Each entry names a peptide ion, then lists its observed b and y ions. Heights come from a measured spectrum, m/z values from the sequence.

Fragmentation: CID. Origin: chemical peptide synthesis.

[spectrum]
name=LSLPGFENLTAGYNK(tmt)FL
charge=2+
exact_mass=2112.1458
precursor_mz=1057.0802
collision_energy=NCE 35
mz & RA & annotation \\
900.480 & 100 & y14^2 \\
957.022 & 20 & y15^2 \\
970.556 & 16 & y6 \\
1142.641 & 13 & y8 \\
1041.593 & 10 & y7 \\
971.520 & 9 & b9 \\
917.999 & 7 & b15^2 \\
991.533 & 7 & b16^2 \\
1143.604 & 7 & b11 \\
1369.768 & 7 & y10 \\
750.471 & 6 & y4 \\
1498.810 & 5 & y11 \\
913.534 & 4 & y5 \\
1255.725 & 3 & y9 \\
636.428 & 2 & y3 \\
1000.538 & 2 & y16^2 \\
744.393 & 1 & b7 \\
858.436 & 1 & b8 \\
1363.689 & 1 & b13 \\
1799.953 & 1 & y14 \\

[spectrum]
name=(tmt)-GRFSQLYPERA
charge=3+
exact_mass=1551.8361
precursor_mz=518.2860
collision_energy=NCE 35
mz & RA & annotation \\
654.351 & 100 & b9^2 \\
541.303 & 43 & b7^2 \\
472.251 & 42 & y4 \\
459.772 & 25 & b6^2 \\
635.315 & 25 & y5 \\
482.248 & 18 & y8^2 \\
246.156 & 17 & y2 \\
403.230 & 14 & b5^2 \\
748.399 & 12 & y6 \\
590.361 & 8 & b3 \\
633.833 & 8 & y10^2 \\
222.150 & 5 & b2^2 \\
295.684 & 5 & b3^2 \\
339.200 & 5 & b4^2 \\
438.732 & 4 & y7^2 \\
443.293 & 4 & b2 \\
677.393 & 4 & b4 \\
236.629 & 3 & y4^2 \\
318.161 & 3 & y5^2 \\
375.199 & 3 & y3 \\
805.452 & 3 & b5 \\
918.536 & 3 & b6 \\
963.489 & 3 & y8 \\
1081.599 & 3 & b7 \\
287.192 & 1 & b1 \\
555.783 & 1 & y9^2 \\
876.457 & 1 & y7 \\

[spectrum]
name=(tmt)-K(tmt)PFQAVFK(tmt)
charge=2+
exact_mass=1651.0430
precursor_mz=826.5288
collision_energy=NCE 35
mz & RA & annotation \\
1065.629 & 100 & y7 \\
587.428 & 62 & b1 \\
523.344 & 18 & y2 \\
1129.713 & 16 & b6 \\
376.276 & 12 & y1 \\
1030.645 & 11 & b5 \\
1276.782 & 9 & b7 \\
693.450 & 8 & y4 \\
622.413 & 7 & y3 \\
959.608 & 7 & b4 \\
565.360 & 4 & b6^2 \\
638.895 & 3 & b7^2 \\
480.308 & 2 & b4^2 \\
515.826 & 2 & b5^2 \\
968.577 & 1 & y6 \\

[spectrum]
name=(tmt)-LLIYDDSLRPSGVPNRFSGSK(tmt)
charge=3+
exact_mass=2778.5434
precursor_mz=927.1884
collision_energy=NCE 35
mz & RA & annotation \\
967.026 & 100 & y16^2 \\
910.531 & 98 & y6 \\
909.513 & 60 & y15^2 \\
847.513 & 57 & b5 \\
962.540 & 57 & b6 \\
1219.156 & 21 & y20^2 \\
731.404 & 20 & y12^2 \\
456.338 & 18 & b2 \\
1162.656 & 16 & b8 \\
1220.695 & 16 & y9 \\
569.422 & 15 & b3 \\
607.361 & 13 & y4 \\
343.254 & 10 & b1 \\
659.882 & 10 & b9^2 \\
754.430 & 10 & y5 \\
1461.801 & 10 & y12 \\
732.486 & 9 & b4 \\
1106.071 & 9 & y18^2 \\
878.496 & 7 & b14^2 \\
809.455 & 6 & y13^2 \\
1318.757 & 6 & b9 \\
1013.568 & 5 & b16^2 \\
1024.574 & 5 & y7 \\
376.276 & 4 & y1 \\
561.317 & 4 & y8^2 \\
639.362 & 4 & y10^2 \\
865.997 & 4 & y14^2 \\
1121.626 & 4 & y8 \\
1202.645 & 4 & b20^2 \\
708.408 & 3 & b10^2 \\
520.329 & 2 & y3 \\
610.851 & 2 & y9^2 \\
751.924 & 2 & b11^2 \\
780.435 & 2 & b12^2 \\
829.969 & 2 & b13^2 \\
1024.540 & 2 & y17^2 \\
1049.572 & 2 & b7 \\
1159.129 & 2 & b19^2 \\
1277.716 & 2 & y10 \\
682.878 & 1 & y11^2 \\
1087.102 & 1 & b17^2 \\
1130.618 & 1 & b18^2 \\
1658.932 & 1 & b13 \\

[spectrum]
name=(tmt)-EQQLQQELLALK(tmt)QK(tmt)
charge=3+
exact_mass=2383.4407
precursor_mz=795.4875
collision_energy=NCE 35
mz & RA & annotation \\
1113.574 & 100 & b7 \\
376.276 & 40 & y1 \\
941.064 & 40 & b12^2 \\
1005.093 & 40 & b13^2 \\
487.271 & 30 & b2 \\
615.330 & 30 & b3 \\
856.473 & 30 & b5 \\
861.592 & 30 & y3 \\
1045.713 & 30 & y5 \\
504.334 & 20 & y2 \\
636.444 & 20 & y7^2 \\
700.966 & 20 & y8^2 \\
728.414 & 20 & b4 \\
949.596 & 20 & y12^2 \\
974.676 & 20 & y4 \\
1013.625 & 20 & y13^2 \\
359.213 & 10 & b1 \\
523.360 & 10 & y5^2 \\
579.902 & 10 & y6^2 \\
829.024 & 10 & y10^2 \\
885.566 & 10 & y11^2 \\
984.531 & 10 & b6 \\
1158.797 & 10 & y6 \\
1339.742 & 10 & b9 \\

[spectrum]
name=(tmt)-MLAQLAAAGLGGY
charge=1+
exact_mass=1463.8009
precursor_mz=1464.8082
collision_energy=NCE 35
mz & RA & annotation \\
928.549 & 100 & b7 \\
857.512 & 93 & b6 \\
999.586 & 92 & b8 \\
1056.607 & 78 & b9 \\
786.474 & 63 & b5 \\
1169.691 & 52 & b10 \\
673.390 & 50 & b4 \\
1226.713 & 31 & b11 \\
1283.734 & 22 & b12 \\
545.332 & 15 & b3 \\
474.295 & 11 & b2 \\
608.304 & 1 & y7 \\

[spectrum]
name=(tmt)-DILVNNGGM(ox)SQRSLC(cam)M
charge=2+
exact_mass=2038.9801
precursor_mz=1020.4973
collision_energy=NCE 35
mz & RA & annotation \\
809.414 & 100 & b13^2 \\
865.956 & 74 & b14^2 \\
848.402 & 49 & y15^2 \\
945.972 & 44 & b15^2 \\
345.197 & 21 & b1 \\
666.306 & 21 & y5 \\
571.365 & 18 & b3 \\
670.434 & 15 & b4 \\
955.541 & 15 & b7 \\
1695.797 & 13 & y15 \\
458.281 & 10 & b2 \\
784.477 & 10 & b5 \\
898.520 & 10 & b6 \\
1370.561 & 10 & y12 \\
881.397 & 8 & y7 \\
765.898 & 5 & b12^2 \\
794.365 & 5 & y6 \\
1142.475 & 5 & y10 \\
1256.518 & 5 & y11 \\
1469.629 & 5 & y13 \\
1582.714 & 5 & y14 \\
1730.906 & 5 & b14 \\
543.230 & 3 & y9^2 \\
1246.630 & 3 & b10 \\
1617.822 & 3 & b13 \\